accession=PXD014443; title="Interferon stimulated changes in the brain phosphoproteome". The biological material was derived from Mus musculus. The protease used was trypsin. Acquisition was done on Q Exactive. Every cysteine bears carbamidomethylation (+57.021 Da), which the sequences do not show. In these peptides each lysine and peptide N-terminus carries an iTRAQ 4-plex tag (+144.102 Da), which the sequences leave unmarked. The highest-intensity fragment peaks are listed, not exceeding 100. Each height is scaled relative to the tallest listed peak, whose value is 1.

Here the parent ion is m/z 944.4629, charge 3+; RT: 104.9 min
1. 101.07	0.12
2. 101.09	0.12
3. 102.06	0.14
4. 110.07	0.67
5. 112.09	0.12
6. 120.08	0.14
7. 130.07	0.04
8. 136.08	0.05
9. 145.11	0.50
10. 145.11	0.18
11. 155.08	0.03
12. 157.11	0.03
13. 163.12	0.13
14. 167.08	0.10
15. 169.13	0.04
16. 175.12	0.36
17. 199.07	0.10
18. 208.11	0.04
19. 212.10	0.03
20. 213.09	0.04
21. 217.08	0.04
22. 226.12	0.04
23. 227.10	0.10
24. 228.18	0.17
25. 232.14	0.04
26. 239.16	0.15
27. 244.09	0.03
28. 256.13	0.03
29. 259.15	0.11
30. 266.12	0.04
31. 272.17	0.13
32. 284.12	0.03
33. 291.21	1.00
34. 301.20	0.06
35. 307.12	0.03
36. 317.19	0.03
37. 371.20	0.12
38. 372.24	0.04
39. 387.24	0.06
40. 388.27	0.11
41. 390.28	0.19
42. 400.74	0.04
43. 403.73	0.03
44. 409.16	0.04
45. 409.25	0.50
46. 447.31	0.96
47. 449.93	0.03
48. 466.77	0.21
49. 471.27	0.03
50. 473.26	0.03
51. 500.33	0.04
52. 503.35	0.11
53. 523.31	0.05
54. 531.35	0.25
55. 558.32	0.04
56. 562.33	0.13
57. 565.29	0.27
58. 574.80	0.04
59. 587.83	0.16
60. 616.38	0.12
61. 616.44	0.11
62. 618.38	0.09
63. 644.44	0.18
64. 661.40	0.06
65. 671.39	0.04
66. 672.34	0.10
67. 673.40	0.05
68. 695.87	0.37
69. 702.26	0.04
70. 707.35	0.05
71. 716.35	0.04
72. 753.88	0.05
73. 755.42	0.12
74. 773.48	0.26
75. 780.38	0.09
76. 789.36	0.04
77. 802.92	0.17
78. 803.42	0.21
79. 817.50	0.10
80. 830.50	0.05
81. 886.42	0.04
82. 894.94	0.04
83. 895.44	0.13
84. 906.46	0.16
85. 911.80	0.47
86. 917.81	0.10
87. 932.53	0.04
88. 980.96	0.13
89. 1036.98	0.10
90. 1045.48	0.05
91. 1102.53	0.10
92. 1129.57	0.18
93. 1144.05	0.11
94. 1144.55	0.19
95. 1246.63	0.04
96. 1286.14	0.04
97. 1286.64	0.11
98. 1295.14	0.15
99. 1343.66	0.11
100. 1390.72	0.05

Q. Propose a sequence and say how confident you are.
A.
#1 NKLEGDS(+79.97)DVDSELEDRVDGVK | firm, 99%

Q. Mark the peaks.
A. 291.21: y1 | 390.28: y2 | 447.31: y3 | 562.33: y4 | 661.40: y5 | 817.50: y6 | 409.25: y6^2 | 932.53: y7 | 466.77: y7^2 | 587.83: y9^2 | 1390.72: y11 | 695.87: y11^2 | 802.92: y13^2 | 259.15: b1 | 531.35: b2 | 644.44: b3 | 773.48: b4 | 387.24: b4^2 | 830.50: b5 | 473.26: b6^2 | 400.74: y6-NH3^2 | 894.94: y15-H3PO4^2 | 980.96: y17-H3PO4^2 | 1045.48: y18-H3PO4^2 | 1129.57: b8-H3PO4 | 565.29: b8-H3PO4^2 | 1343.66: b10-H3PO4 | 672.34: b10-H3PO4^2 | 780.38: b12-H3PO4^2 | 1144.05: b18-H3PO4^2 | 503.35: a2 | 616.44: a3 | 911.80: parent-H3PO4^3 | 199.07: int SE-H2O | 217.08: int SE | 371.20: int DRV | 102.06: E immonium | 112.09: R-NH3 immonium | 145.11: whole tag | 803.42: y13^2 isotope | 1144.55: b18-H3PO4^2 isotope

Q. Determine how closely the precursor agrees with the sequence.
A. Theoretical m/z = 944.4606, thus error = +2.5 ppm.

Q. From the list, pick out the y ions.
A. y1, y2, y3, y4, y5, y6, y7, y9, y11 and y13.

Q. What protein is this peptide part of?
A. Unconventional myosin-XVIIIa (Myo18a, Q9JMH9), residues 1960 to 1980.

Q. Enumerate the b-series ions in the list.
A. b1, b2, b3, b4, b5 and b6.